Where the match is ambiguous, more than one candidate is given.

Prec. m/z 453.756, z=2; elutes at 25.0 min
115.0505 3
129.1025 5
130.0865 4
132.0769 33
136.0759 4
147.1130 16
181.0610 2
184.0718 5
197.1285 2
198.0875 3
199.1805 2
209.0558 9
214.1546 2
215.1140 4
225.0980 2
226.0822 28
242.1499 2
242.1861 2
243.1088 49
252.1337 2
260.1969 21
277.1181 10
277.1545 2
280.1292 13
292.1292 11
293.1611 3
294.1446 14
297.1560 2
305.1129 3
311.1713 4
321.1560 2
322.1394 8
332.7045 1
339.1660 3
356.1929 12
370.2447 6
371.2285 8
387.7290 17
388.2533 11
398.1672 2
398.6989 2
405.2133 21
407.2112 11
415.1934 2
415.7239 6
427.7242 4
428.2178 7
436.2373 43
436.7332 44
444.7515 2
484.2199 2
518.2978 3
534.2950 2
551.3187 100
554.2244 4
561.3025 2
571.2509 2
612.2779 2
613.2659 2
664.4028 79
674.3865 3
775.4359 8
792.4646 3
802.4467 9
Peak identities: {"129.10": "y1-H2O", "130.09": "y1-NH3", "136.08": "imm(Y)", "147.11": "y1", "214.15": "internal QI-CO", "215.11": "a2", "225.10": "b2-H2O", "226.08": "b2-NH3", "242.15": "internal QI", "242.19": "y2-H2O", "243.11": "b2", "260.20": "y2", "277.15": "internal IY", "292.13": "internal YQ", "332.70": "y5 2+", "339.17": "b3-NH3", "356.19": "b3", "370.24": "y3-H2O", "371.23": "y3-NH3", "388.25": "y3", "405.21": "internal QIY", "444.75": "prec-H2O 2+", "518.30": "internal IYQI", "534.30": "y4-NH3", "551.32": "y4", "664.40": "y5", "775.44": "y6-NH3", "792.46": "y6"}
Proposed peptide: NQIYQIK (confident, 99%)
Intensity explained: 59%; Measured neutral mass: 905.497 Da; Stretches of unproven order: none

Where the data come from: Experimental condition: run type: standard. Fragmentation was carried out by HCD. The peptides are synthetic standards.